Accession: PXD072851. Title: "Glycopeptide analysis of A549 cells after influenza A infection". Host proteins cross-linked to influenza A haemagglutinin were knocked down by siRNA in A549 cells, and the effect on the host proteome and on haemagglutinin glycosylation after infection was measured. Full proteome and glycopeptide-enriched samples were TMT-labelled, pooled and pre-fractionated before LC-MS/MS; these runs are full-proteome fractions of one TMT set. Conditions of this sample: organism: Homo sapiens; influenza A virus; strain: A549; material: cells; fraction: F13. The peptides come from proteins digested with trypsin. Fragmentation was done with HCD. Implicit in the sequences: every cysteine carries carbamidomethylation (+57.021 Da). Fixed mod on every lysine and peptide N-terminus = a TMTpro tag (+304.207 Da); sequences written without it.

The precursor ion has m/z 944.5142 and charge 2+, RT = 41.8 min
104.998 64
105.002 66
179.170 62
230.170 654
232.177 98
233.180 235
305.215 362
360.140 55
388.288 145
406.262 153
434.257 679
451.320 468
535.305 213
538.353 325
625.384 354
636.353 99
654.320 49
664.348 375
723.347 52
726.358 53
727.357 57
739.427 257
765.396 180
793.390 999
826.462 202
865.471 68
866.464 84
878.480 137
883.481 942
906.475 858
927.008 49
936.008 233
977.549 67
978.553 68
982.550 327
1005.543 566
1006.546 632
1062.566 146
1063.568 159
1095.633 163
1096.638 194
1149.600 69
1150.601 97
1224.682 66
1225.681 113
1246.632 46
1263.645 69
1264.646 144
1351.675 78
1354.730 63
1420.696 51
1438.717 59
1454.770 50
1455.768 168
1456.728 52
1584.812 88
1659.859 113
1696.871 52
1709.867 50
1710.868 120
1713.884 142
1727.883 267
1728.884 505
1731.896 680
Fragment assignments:
- y1 +K, 451.320
- y2 +S, 538.353
- y3 +S, 625.384
- y4 +N, 739.427
- y5 +S, 826.462
- y6 +G, 883.481
- y7 +V, 982.550
- y8 +L, 1095.633
- y9 +E, 1224.682
- y11 +TE, 1454.770
- b1 +E, 434.257
- b2 +T, 535.305
- b3 +E, 664.348
- b4 +E, 793.390
- b5 +L, 906.475
- b6 +V, 1005.543
- b7 +G, 1062.566
- b8 +S, 1149.600
- b9 +N, 1263.645
- y6-18, 865.471
- a1, 406.262
- a3, 636.353
- a4, 765.396
- a5, 878.480
- a6, 977.549
- int(TEE), 360.140
- cleaved tag, 305.215
- a6 M+1, 978.553
- b6 M+1, 1006.546
- b7 M+1, 1063.568
- y8 M+1, 1096.638
- b8 M+1, 1150.601
Best match: ETEELVGSNSSK
Confidence: confident
Mods: only the fixed ones
Formula: C67[13C]14H136N16[15N]4O30
Calculated mass: 1887.0082 Da
Precursor error: +3.0 ppm
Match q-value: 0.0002
Organism: Homo sapiens
Order taken from the database: none